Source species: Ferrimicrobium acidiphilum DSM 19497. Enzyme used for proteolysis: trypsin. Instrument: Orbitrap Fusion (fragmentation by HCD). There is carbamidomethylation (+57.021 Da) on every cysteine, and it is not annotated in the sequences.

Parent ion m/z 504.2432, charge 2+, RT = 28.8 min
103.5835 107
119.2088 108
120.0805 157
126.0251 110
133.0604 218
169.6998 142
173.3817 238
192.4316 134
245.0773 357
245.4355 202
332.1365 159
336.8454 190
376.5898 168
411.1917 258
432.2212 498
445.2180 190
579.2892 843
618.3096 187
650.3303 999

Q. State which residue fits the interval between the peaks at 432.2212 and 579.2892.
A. The match is phenylalanine (F): gap 147.0680, residue mass 147.0684.

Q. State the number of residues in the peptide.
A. 9 residues in total.

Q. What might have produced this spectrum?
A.
1. EDIAFEAGR | very strong

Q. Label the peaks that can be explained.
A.
imm(F) 120.0805
b2 245.0773
b4-H2O 411.1917
y4 432.2212
y5 579.2892
y6 650.3303

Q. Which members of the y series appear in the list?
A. y4, y5 and y6.

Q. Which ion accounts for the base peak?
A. At m/z 650.3303 the ion is y6, which denotes the last 6 residues (AFEAGR), charge 1+.

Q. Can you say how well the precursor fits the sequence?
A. m/z calculated: 504.2433. Resulting error: -0.1 ppm.

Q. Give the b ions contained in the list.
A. b2.